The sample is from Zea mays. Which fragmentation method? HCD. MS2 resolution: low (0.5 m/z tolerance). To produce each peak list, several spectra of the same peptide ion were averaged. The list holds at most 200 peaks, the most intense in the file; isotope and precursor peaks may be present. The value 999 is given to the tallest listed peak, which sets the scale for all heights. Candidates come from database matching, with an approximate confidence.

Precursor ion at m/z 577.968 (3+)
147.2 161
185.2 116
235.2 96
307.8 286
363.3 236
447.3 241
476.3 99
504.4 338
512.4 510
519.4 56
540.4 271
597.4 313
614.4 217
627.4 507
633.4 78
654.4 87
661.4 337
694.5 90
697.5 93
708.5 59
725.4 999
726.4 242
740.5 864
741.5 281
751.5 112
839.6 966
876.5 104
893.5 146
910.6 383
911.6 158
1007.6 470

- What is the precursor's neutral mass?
  1730.882 Da = 3 × (m/z − 1.00728).

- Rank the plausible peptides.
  {"AAHM[Oxidation]LGQPAVLDFFAK": "99%"}

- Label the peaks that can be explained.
  y1 = 147.2, b7(2+) = 363.3, y9(2+) = 504.4, y4 = 512.4, b5 = 540.4, b6 = 597.4, y5 = 627.4, a7 = 697.5, b7-NH3 = 708.5, b7 = 725.4, b7 13C = 726.4, y6 = 740.5, y6 13C = 741.5, y7 = 839.6, b9-NH3 = 876.5, b9 = 893.5, y8 = 910.6, y8 13C = 911.6, y9 = 1007.6

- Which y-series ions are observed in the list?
  y1, y4, y5, y6, y7, y8 and y9.

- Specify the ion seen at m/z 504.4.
  m/z 504.4 is y9(2+): the last 9 residues (PAVLDFFAK), charge 2+.

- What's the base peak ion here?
  m/z 725.4 is b7: the first 7 residues (AAHMLGQ), charge 1+.